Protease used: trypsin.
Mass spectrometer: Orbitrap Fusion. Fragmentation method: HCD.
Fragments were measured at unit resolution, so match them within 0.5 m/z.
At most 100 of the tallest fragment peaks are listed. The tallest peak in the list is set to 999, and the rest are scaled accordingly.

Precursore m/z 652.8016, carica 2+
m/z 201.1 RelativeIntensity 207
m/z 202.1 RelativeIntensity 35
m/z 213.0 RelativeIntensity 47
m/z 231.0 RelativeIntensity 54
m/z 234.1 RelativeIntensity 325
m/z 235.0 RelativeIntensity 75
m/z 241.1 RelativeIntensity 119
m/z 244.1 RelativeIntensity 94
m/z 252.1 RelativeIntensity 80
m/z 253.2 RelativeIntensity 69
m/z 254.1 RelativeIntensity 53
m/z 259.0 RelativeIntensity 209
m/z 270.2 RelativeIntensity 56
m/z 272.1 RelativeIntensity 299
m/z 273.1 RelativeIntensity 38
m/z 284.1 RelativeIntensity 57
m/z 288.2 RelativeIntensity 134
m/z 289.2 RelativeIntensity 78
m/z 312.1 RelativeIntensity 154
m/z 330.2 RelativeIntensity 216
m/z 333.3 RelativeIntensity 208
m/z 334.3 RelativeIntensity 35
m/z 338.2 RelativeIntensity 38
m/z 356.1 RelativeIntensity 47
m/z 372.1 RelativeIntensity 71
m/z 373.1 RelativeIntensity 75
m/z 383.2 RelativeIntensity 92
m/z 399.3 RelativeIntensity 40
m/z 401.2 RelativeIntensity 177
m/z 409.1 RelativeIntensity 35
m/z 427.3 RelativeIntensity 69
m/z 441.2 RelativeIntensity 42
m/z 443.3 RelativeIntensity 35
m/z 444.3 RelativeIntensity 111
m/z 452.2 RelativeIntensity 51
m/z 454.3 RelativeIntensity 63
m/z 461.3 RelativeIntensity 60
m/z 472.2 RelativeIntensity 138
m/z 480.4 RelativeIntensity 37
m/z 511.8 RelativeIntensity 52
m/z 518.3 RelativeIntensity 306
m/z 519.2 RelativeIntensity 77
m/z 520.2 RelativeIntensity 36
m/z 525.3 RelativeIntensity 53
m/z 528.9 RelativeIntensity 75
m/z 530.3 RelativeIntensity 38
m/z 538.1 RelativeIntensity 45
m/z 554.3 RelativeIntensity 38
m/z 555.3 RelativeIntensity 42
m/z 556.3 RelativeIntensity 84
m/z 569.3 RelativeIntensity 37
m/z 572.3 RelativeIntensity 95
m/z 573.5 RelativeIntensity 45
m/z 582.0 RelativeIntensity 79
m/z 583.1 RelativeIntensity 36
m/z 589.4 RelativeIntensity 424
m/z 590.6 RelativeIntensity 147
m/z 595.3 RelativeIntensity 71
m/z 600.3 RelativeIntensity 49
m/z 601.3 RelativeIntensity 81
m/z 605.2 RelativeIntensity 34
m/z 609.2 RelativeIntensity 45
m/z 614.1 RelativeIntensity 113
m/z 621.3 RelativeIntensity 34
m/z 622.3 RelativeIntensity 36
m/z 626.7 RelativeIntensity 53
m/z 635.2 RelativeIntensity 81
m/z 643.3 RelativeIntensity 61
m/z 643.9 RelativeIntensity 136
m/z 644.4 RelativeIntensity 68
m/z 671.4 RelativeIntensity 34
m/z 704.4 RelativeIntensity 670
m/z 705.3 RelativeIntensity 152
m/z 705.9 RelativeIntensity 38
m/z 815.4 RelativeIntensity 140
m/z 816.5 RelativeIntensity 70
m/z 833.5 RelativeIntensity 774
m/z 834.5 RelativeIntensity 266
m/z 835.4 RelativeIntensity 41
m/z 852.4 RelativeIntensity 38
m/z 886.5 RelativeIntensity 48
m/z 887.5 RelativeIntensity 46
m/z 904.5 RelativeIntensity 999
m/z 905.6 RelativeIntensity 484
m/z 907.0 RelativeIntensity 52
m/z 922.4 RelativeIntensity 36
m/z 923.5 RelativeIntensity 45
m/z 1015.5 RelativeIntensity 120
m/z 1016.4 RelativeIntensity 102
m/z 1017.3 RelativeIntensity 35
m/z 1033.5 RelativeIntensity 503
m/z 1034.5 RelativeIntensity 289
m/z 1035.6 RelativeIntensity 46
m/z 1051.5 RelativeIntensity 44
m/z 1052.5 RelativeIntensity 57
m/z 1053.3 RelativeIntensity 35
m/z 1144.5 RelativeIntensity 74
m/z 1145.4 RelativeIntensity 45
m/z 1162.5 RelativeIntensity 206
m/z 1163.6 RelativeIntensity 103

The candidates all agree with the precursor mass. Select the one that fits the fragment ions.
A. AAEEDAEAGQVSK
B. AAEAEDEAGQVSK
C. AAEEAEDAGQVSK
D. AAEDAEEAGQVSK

Option C, AAEEAEDAGQVSK. The b and y ion matches total 11 for A, 11 for B, 15 for C and 9 for D.

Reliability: confident, 99%
Ions assigned: 234.1 (y2+), 244.1 (a3+), 272.1 (b3+), 333.3 (y3+), 373.1 (a4+), 383.2 (b4-H2O+), 401.2 (b4+), 443.3 (y4-H2O+), 444.3 (y4-NH3+ or a5+), 454.3 (b5-H2O+), 461.3 (y4+), 472.2 (b5+), 518.3 (y5+), 519.2 (y5+ isotope), 589.4 (y6+), 601.3 (b6+), 643.9 (prec-H2O++), 704.4 (y7+), 705.3 (y7+ isotope), 815.4 (y8-H2O+), 833.5 (y8+), 834.5 (y8+ isotope), 886.5 (y9-H2O+), 904.5 (y9+), 905.6 (y9+ isotope), 1015.5 (y10-H2O+), 1033.5 (y10+), 1034.5 (y10+ isotope), 1144.5 (y11-H2O+), 1162.5 (y11+), 1163.6 (y11+ isotope)